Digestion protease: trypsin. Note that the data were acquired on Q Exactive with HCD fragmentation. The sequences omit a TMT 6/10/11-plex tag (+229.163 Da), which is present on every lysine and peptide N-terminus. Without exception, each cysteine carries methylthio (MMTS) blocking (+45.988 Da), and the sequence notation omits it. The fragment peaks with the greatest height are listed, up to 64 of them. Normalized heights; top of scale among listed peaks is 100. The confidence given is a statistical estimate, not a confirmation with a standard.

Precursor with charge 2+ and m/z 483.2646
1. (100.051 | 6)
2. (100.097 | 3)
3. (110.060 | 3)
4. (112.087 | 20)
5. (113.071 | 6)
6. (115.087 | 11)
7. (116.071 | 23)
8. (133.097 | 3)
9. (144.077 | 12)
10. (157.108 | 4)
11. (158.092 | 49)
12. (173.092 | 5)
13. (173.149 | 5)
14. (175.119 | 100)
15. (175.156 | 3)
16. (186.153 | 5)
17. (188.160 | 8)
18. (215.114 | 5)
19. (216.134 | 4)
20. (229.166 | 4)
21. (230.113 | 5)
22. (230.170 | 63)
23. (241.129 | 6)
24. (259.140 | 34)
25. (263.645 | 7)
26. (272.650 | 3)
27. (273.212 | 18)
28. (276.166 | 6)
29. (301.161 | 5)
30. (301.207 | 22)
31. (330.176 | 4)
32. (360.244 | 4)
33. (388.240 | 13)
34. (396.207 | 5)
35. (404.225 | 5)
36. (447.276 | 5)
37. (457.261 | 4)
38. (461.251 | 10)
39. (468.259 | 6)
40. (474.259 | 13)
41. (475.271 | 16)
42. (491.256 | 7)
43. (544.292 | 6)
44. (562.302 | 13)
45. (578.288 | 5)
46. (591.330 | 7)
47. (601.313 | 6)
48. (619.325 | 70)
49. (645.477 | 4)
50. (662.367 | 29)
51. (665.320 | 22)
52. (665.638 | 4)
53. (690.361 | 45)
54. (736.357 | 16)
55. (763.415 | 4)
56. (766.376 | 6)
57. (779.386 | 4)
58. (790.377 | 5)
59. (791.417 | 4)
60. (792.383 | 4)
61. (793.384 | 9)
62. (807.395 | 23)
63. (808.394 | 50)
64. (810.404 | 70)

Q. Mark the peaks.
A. 112.09 imm R-NH3; 157.11 y1-H2O; 158.09 y1-NH3; 173.09 AT internal; 175.12 y1; 230.11 GAT internal; 230.17 cleaved tag; 259.14 y2-NH3; 273.21 a1; 276.17 y2; 301.21 b1; 330.18 y3-NH3; 360.24 a2; 388.24 b2; 404.23 y4; 447.28 a3; 457.26 b3-H2O; 474.26 p-H2O(2+); 475.27 b3; 491.26 y5; 544.29 b4-H2O; 562.30 b4; 578.29 y6; 591.33 a5; 601.31 b5-H2O; 619.33 b5; 662.37 a6; 665.32 y7; 690.36 b6

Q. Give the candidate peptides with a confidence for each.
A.
1) ASSSGATR	very strong